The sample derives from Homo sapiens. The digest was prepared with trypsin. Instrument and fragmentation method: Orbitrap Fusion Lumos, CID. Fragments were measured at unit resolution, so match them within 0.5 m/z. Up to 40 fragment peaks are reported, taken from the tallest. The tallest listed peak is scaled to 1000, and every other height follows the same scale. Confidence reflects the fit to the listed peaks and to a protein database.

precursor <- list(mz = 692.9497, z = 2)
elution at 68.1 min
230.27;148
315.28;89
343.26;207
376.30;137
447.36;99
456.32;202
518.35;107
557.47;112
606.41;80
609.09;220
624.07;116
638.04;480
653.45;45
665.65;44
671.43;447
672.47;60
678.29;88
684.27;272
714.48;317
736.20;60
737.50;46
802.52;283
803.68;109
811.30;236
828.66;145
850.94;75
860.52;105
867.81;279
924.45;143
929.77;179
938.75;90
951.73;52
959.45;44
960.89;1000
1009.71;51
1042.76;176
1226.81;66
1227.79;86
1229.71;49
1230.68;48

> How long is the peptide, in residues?
The peptide has 9 residues.

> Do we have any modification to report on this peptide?
Yes. To be listed: a TMT 6/10/11-plex tag on the N-terminus and a TMT 6/10/11-plex tag on K9.

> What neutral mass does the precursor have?
The value is 1383.885 Da, the product of (m/z − 1.00728) and 2.

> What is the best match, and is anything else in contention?
[+229.1629]-ILTNPVAAK[+229.1629]
How sure: near certain

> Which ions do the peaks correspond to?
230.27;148 none
315.28;89 a1
343.26;207 b1
376.30;137 y1
447.36;99 y2
456.32;202 b2
518.35;107 y3
557.47;112 b3
606.41;80 none
609.09;220 none
624.07;116 none
638.04;480 none
653.45;45 b4-H2O
665.65;44 none
671.43;447 b4
672.47;60 b4 isotope
678.29;88 none
684.27;272 precursor-H2O++
714.48;317 y5
736.20;60 none
737.50;46 none
802.52;283 none
803.68;109 none
811.30;236 none
828.66;145 y6
850.94;75 none
860.52;105 none
867.81;279 b6
924.45;143 none
929.77;179 y7
938.75;90 b7
951.73;52 none
959.45;44 none
960.89;1000 none
1009.71;51 b8
1042.76;176 y8
1226.81;66 none
1227.79;86 none
1229.71;49 none
1230.68;48 none

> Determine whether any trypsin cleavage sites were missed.
No.